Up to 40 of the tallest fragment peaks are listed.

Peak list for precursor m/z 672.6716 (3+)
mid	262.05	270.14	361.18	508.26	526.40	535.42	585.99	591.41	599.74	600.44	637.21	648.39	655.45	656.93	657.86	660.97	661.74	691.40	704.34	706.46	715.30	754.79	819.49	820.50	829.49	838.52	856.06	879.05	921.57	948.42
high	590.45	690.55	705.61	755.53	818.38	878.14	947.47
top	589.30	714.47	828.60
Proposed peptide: TC(cam)VFEK(tmtpro)ENDPSVMR
Est. probability: 0.99
Modified residues: carbamidomethylation on C2 and a TMTpro tag on K6 | Formula: C79[13C]7H139N21[15N]2O28S2 | Share of listed intensity explained: 69% | Backbone bonds with an ion: 10 of 13 | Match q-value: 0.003 | Source protein: Acetyl-CoA carboxylase 1 (ACACA, Q13085) | Neutral mass: 2014.993 Da | Residues whose order the peaks leave open: T1-C2, P10-V12
Peak annotations:
262.05 → b(2)
361.18 → b(3)
508.26 → b(4)
535.42 → b(6)++
585.99 → y(12)+++
589.30 → y(5)
590.45 → y(5) M+1
599.74 → b(7)++
637.21 → b(5)
656.93 → b(8)++
690.55 → y(9)++
704.34 → y(6)
714.47 → b(9)++
818.38 → y(7)
819.49 → y(7) M+1
828.60 → y(11)++
856.06 → b(12)++
878.14 → y(12)++
921.57 → b(13)++
947.47 → y(8)
948.42 → y(8) M+1

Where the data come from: Source species: Homo sapiens. Protease for the digest: trypsin. MS2 spectra: CID, acquired on Orbitrap Fusion. Fragment m/z values are accurate only to about 0.5.